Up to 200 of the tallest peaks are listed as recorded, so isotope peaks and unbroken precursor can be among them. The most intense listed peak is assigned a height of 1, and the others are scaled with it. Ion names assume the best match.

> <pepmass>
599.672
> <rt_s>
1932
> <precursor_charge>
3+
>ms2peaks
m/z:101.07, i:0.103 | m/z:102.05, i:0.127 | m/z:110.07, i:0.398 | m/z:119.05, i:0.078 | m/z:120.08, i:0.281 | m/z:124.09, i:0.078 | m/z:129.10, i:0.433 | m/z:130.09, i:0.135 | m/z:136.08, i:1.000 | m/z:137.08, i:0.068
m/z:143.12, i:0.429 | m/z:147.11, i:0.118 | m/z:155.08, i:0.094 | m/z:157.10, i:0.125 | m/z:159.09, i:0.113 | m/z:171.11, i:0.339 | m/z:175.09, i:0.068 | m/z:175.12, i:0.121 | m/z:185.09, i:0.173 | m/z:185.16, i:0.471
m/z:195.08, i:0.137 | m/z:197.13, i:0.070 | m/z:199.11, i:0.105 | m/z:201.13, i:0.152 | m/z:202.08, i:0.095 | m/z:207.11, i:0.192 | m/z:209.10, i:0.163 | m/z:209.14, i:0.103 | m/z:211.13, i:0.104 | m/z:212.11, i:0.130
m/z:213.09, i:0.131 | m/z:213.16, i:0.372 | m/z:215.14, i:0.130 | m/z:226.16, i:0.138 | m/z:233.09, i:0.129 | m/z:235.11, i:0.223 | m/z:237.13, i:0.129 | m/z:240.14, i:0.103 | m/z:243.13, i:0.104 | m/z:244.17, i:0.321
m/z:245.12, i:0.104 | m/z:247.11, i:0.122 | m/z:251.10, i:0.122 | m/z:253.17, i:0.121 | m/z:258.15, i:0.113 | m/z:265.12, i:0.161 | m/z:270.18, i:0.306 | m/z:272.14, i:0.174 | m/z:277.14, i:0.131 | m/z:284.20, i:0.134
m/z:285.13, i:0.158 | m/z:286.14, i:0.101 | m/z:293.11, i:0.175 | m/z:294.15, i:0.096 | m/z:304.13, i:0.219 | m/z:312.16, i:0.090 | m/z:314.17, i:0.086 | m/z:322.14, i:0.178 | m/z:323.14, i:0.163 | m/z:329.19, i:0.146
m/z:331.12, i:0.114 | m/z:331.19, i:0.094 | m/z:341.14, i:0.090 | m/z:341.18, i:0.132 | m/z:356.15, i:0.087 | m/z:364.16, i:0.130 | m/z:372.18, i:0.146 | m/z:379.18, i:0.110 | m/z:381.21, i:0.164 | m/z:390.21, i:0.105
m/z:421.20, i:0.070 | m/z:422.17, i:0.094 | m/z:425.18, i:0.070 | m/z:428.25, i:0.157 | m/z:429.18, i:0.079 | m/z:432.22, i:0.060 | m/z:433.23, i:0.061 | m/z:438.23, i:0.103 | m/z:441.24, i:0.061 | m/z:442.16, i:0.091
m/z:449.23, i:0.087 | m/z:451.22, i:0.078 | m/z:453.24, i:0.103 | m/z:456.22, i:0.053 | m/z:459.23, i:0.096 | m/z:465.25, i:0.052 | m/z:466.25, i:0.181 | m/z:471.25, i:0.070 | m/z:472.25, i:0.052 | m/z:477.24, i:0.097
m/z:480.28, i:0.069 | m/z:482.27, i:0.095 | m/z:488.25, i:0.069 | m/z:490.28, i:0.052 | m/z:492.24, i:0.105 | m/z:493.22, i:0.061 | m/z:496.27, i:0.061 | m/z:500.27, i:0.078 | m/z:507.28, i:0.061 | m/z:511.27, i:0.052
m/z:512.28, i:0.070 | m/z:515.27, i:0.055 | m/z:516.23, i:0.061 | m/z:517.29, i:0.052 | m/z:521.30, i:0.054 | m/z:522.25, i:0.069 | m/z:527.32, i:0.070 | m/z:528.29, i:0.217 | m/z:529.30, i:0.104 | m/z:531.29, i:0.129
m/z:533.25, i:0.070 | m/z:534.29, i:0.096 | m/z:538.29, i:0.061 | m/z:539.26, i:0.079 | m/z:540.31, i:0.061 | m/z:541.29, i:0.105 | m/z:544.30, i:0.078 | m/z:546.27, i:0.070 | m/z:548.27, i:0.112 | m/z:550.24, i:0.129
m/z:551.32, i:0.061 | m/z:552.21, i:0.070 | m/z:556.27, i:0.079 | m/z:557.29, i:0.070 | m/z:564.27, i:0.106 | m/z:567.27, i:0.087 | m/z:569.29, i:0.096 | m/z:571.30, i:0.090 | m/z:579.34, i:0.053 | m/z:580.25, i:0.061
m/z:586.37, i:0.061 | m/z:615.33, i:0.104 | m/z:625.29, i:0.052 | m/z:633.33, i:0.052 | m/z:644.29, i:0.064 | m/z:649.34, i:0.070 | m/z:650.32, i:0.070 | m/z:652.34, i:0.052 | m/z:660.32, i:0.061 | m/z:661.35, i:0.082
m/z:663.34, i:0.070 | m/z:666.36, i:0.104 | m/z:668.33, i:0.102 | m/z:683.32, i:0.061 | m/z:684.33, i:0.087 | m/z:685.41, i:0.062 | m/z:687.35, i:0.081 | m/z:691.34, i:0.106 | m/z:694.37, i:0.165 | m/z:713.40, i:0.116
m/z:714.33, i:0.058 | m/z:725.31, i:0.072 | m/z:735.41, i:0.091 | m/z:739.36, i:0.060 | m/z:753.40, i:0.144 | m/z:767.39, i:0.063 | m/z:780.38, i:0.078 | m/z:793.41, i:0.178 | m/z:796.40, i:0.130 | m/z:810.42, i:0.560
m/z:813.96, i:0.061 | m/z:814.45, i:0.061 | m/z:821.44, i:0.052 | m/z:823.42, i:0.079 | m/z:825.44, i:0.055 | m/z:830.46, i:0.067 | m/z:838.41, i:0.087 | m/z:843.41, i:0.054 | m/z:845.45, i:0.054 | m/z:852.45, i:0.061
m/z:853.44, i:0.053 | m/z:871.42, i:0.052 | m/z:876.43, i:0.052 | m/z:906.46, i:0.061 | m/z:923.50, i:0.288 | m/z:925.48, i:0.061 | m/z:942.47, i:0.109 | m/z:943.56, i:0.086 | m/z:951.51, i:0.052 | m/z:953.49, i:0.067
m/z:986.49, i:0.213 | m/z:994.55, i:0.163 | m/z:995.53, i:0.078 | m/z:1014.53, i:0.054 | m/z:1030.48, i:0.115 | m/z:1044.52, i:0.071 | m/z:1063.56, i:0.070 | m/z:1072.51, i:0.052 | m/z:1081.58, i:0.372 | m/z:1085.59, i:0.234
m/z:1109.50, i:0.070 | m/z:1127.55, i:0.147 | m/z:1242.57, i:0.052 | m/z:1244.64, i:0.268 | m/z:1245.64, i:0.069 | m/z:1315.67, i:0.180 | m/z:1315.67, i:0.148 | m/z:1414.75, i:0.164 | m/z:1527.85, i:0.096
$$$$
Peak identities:
110.07 → imm H
129.10 → y1-H2O
130.09 → y1-NH3
136.08 → imm Y
137.08 → imm Y 13C
143.12 → a2
147.11 → y1
171.11 → b2
240.14 → int LGS-H2O
244.17 → y2
258.15 → int LGS
270.18 → b3
284.20 → int LVA
438.23 → int GSHR
512.28 → y4-NH3
529.30 → y4
541.29 → y10++
649.34 → y5-NH3
666.36 → y5
735.41 → y6-H2O
753.40 → y6
793.41 → y7-NH3
810.42 → y7
813.96 → y15++
923.50 → y8
994.55 → y9
1063.56 → y10-H2O
1081.58 → y10
1244.64 → y11
1245.64 → y11 13C
1315.67 → y12
1414.75 → y13
1527.85 → y14
Assignment: GIVLVAYSALGSHREPK (0.99)
Modified residues: none; Monoisotopic mass: 1795.9945 Da; Backbone bonds with an ion: 14 of 16; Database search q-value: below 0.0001; Precursor neutral mass: 1795.994 Da; Residues the ladder does not order: G1-I2, R14-E15

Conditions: Sample organism: Oryctolagus cuniculus cuniculus. The study asks whether 18 generations of selection for daily growth in a paternal rabbit line changed seminal traits, seminal plasma and sperm proteome, and fertility, comparing two groups re-derived from vitrified embryos. This dataset is the spectral library for spermatozoon membrane proteins, built from a pool of all membrane samples. Recorded for this sample: strain: paternal line R; material: spermatozoa. Proteins were subjected to digestion with trypsin. MS instrument: TripleTOF 5600.